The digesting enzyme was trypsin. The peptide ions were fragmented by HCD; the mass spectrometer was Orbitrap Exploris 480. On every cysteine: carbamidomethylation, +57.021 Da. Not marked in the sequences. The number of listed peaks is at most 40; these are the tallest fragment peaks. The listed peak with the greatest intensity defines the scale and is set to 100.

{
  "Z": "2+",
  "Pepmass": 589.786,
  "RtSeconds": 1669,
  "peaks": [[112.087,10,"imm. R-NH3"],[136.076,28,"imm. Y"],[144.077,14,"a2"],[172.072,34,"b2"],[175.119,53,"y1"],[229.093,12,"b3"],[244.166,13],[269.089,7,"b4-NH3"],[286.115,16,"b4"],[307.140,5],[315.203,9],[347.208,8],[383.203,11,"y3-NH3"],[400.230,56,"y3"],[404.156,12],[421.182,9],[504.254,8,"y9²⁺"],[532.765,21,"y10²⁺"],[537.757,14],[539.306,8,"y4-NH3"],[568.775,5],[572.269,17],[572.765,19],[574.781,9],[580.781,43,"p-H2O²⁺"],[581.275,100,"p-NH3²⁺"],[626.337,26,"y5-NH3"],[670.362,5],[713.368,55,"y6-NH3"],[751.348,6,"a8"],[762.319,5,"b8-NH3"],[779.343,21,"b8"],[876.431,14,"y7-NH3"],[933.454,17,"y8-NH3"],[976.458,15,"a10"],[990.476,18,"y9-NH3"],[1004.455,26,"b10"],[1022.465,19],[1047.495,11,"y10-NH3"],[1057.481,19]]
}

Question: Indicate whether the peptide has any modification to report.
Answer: No modifications to list.

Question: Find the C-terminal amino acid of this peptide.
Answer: Arginine (R).

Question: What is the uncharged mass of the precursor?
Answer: 1177.557 Da, calculated as (m/z − 1.00728) × 2.

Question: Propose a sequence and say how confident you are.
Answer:
1) NGGGYSSRPQR, probability 99%

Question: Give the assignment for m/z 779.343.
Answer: What appears at m/z 779.343 is b8, namely the first 8 residues (NGGGYSSR), charge 1+.